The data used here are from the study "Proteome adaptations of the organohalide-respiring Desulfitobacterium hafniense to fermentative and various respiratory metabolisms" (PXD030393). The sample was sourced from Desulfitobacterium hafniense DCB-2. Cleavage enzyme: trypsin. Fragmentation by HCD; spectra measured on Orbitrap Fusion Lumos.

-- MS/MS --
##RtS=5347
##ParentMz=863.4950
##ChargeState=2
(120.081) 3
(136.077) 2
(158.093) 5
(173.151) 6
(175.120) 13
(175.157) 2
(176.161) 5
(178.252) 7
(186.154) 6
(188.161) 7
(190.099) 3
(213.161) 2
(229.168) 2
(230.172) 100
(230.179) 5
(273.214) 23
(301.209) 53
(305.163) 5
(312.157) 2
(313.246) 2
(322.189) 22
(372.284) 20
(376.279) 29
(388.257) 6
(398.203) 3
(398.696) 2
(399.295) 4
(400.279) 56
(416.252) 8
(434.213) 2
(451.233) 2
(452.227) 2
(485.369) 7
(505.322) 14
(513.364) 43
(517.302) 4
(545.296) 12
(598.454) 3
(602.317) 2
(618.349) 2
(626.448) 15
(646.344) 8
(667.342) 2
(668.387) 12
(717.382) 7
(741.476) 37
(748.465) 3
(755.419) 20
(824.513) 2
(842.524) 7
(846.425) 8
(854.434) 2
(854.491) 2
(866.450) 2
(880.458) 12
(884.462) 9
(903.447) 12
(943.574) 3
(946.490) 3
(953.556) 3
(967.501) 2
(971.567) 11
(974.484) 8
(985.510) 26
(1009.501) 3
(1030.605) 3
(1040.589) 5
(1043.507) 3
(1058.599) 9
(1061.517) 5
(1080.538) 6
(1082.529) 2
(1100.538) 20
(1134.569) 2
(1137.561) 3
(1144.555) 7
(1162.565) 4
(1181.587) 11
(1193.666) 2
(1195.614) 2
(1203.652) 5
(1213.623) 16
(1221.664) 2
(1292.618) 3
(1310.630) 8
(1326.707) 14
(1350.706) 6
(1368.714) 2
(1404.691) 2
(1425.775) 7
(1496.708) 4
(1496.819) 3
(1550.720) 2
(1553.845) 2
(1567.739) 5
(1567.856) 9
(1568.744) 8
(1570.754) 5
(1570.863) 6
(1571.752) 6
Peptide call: [+229.1629]-AVLLDTESYEK[+229.1629]
Assignment confidence: near certain
PTMs: a TMT 6/10/11-plex tag on the N-terminus and a TMT 6/10/11-plex tag on K11
Formula: C72[13C]8H130N14[15N]2O25
Precursor mass error: +8.8 ppm
Bond coverage: 10 of 10
Measured neutral mass: 1724.975 Da
Order not shown by the fragments: none
What each peak is: 136.077 imm. Y, 213.161 int VL, 230.172 cleaved tag, 273.214 a(1)+, 301.209 b(1)+, 372.284 a(2)+, 376.279 y(1)+, 400.279 b(2)+, 485.369 a(3)+, 505.322 y(2)+, 513.364 b(3)+, 598.454 a(4)+, 626.448 b(4)+, 668.387 y(3)+, 741.476 b(5)+, 755.419 y(4)+, 824.513 b(6)-H2O+, 842.524 b(6)+, 854.491 p-H2O++, 866.450 y(5)-H2O+, 884.462 y(5)+, 943.574 a(7)+, 953.556 b(7)-H2O+, 967.501 y(6)-H2O+, 971.567 b(7)+, 985.510 y(6)+, 1030.605 a(8)+, 1040.589 b(8)-H2O+, 1058.599 b(8)+, 1082.529 y(7)-H2O+, 1100.538 y(7)+, 1193.666 a(9)+, 1195.614 y(8)-H2O+, 1203.652 b(9)-H2O+, 1213.623 y(8)+, 1221.664 b(9)+, 1326.707 y(9)+, 1350.706 b(10)+, 1425.775 y(10)+